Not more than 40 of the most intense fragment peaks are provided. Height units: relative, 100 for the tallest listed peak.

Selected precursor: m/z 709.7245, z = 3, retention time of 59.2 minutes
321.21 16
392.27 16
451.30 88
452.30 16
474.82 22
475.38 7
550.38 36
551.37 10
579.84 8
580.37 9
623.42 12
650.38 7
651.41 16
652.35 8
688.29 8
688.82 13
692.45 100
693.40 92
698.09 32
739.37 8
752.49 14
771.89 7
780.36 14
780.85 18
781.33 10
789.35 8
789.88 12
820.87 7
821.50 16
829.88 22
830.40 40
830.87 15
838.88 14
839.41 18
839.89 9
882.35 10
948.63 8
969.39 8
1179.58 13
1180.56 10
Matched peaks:
y1 +K(tmtpro) 451.30
y2 +V 550.38
y3 +T 651.41
y4 +T 752.49
y6 +PV 948.63
y6++ 474.82
y8++ +PL 579.84
y9++ +S 623.42
b8++ 392.27
b9 +V 882.35
b10 +S 969.39
b12 +PL 1179.58
b14++ +PV 688.82
b15++ +T 739.37
b16++ +T 789.88
b17++ +V 839.41
b16-H2O++ 780.36
b17-H2O++ 829.88
y1 isotope 452.30
y2 isotope 551.37
y3 isotope 652.35
b12 isotope 1180.56
Putative peptide: EHASGDSVVSPLPVTTVK(tmtpro)
How sure: 90%
Modifications: a TMTpro tag on K18 | Mass error: -1.3 ppm | Matched intensity: 48% | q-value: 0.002 | Source protein: Inositol 1,4,5-triphosphate receptor associated 2 (IRAG2, Q12912) | Position in protein: 176-193 | Measured neutral mass: 2126.152 Da

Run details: The sample material stems from Homo sapiens. Sample details: strain: Ramos; material: cells; extract: streptavidin enrichment of probe-labelled proteins (protein-directed ABPP); method: TMT multiplex, MS3, Orbitrap; multiplexed conditions: DMSO or competitors FWG-1A, FWG-1B, FWG-2A, FWG-2B (50 µM, 3 h) followed by alkyne probes FWG-3A, FWG-3B, FWG-4A, FWG-4B (10 µM, 1 h); fraction: 05. Proteolysis: trypsin. Precursor fragmentation: CID. Fragment m/z values are accurate only to about 0.5.